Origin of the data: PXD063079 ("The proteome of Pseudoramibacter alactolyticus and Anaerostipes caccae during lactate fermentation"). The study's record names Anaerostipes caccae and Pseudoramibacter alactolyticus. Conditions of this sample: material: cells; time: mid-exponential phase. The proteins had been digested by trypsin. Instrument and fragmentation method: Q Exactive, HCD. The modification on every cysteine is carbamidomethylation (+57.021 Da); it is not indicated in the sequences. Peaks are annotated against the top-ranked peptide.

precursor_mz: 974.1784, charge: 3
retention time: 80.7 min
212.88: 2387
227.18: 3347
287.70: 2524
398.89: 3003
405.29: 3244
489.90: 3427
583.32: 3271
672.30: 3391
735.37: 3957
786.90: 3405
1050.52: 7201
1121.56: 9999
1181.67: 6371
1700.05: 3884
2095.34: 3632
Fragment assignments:
  227.18 b2
  672.30 internal PM[Oxidation]INEA
  735.37 y7
  1050.52 y10
  1121.56 y11
  1181.67 b11
Possible sequences:
1) ILIPM[Oxidation]INEAIGIYADGVASVEGIDTAMK, about even
Observed mass: 2919.513 Da